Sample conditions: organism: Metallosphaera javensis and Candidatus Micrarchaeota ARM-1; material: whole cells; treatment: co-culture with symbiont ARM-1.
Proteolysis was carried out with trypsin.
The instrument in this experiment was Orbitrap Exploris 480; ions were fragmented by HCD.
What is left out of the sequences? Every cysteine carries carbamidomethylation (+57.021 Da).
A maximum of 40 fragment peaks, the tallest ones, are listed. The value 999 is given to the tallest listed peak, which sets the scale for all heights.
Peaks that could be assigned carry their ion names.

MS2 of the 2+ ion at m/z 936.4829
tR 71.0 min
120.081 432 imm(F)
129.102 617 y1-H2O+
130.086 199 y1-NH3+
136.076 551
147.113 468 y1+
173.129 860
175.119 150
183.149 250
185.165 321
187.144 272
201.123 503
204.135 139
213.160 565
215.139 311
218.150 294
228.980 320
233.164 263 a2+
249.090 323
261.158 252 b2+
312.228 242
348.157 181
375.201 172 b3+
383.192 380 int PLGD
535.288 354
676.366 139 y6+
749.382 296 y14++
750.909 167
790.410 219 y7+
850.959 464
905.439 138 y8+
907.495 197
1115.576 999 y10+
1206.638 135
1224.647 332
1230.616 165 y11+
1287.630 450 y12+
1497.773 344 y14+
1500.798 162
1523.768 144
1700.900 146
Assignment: IFNPLGDPLDNGP(ox)M(ox)VIK (leaning)
Neutral mass: 1870.951 Da